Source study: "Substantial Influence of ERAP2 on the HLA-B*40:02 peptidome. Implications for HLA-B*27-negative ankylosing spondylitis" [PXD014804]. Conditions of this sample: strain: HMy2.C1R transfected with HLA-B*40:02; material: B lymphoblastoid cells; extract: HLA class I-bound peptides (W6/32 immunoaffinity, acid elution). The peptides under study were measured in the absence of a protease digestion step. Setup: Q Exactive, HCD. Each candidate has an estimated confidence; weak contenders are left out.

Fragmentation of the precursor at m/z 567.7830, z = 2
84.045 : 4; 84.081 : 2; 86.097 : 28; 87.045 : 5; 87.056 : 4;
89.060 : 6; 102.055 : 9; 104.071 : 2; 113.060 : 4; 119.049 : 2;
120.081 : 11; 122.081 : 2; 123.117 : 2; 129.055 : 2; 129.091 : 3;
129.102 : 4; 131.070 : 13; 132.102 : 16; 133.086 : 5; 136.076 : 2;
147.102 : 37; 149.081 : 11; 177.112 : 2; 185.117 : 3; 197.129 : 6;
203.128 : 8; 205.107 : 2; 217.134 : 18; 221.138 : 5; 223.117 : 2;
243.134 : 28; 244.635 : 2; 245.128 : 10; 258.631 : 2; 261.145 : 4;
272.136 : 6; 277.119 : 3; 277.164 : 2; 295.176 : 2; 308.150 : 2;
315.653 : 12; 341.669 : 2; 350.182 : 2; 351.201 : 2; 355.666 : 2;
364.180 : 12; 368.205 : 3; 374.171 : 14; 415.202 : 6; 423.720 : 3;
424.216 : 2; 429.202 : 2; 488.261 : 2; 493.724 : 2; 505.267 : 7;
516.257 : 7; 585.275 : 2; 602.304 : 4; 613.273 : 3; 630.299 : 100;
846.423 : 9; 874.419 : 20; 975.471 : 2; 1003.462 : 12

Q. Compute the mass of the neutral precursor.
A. 1133.551 Da, from (m/z − 1.00728) × 2.

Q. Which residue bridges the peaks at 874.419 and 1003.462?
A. The gap equals 129.043 and corresponds to glutamate (E), which has a residue mass of 129.043.

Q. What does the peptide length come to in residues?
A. Number of residues: 9.

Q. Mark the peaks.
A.
132.10,y(1)
261.15,y(2)
505.27,y(4)
272.14,b(2)
516.26,b(4)
258.63,b(4)^2
630.30,b(5)
315.65,b(5)^2
364.18,b(6)^2
874.42,b(7)
1003.46,b(8)
243.13,y(2)-H2O
613.27,b(5)-NH3
355.67,b(6)-NH3^2
429.20,b(7)-NH3^2
493.72,b(8)-NH3^2
488.26,a(4)
602.30,a(5)
846.42,a(7)
975.47,a(8)
217.13,PF-CO internal
245.13,PF internal
277.12,FE internal
374.17,PFE internal
84.05,imm E-H2O
86.10,imm L/I
87.06,imm N
102.06,imm E
120.08,imm F

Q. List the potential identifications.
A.
#1 RDPFNPFEL | very high, 99%